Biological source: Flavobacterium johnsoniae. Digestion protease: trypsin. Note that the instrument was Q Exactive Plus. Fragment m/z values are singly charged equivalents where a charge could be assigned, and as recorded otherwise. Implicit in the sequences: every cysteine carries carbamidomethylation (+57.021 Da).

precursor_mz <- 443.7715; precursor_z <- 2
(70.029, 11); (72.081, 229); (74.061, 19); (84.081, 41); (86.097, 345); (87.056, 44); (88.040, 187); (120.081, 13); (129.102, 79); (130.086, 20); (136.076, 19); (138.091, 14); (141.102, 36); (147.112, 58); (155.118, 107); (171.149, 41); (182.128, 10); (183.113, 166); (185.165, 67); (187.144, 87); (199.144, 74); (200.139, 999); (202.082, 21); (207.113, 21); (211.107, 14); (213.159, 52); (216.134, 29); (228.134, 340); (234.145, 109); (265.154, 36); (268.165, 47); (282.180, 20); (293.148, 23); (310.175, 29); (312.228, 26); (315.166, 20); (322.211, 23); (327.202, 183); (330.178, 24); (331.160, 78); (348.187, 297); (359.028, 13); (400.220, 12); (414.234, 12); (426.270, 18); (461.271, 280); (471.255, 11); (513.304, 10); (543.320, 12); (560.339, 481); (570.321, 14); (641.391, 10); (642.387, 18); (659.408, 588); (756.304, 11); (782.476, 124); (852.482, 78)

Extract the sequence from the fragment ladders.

The precursor appears at m/z 443.7715 with charge 2+; its neutral mass is 885.528 Da.

y-ion ladder, read starting at the C-terminus, from H2O plus a proton (19.018):
y1 147.112: +128.094 = K
y2 234.145: +87.033 = S
y3 348.187: +114.042 = N
y4 461.271: +113.084 = L/I
y5 560.339: +99.068 = V
y6 659.408: +99.069 = V
Step from the final y ion to the whole peptide (MH+): 227.13 = maybe A + R, or L/I + N, or Q + V; order not shown

b series (read from the N-terminus; start 1.007, a proton):
b2 228.134: +227.127 = maybe A + R, or L/I + N, or Q + V; order not shown
b3 327.202: +99.068 = V
b4 426.270: +99.068 = V

Putting the steps together: <227.127>VVLNSK. This is not a full sequence. L stands for leucine or isoleucine, which have the same mass.

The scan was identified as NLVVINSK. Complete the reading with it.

Gap 227.127 -> NL (227.127)
Calculated mass 885.528 Da; observed 885.528 Da.

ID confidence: confident
Fragment ions:
147.11	y1
234.15	y2
348.19	y3
461.27	y4
560.34	y5
659.41	y6
228.13	b2
327.20	b3
426.27	b4
129.10	y1-H2O
130.09	y1-NH3
216.13	y2-H2O
330.18	y3-H2O
331.16	y3-NH3
641.39	y6-H2O
642.39	y6-NH3
211.11	b2-NH3
310.18	b3-NH3
87.06	a1
200.14	a2
171.15	internal-VV-CO
185.17	internal-LV-CO
199.14	internal-VV
202.08	internal-NS
213.16	internal-LV
312.23	internal-LVV
315.17	internal-INS
414.23	internal-VINS
72.08	V immonium
84.08	K-NH3 immonium
86.10	L/I immonium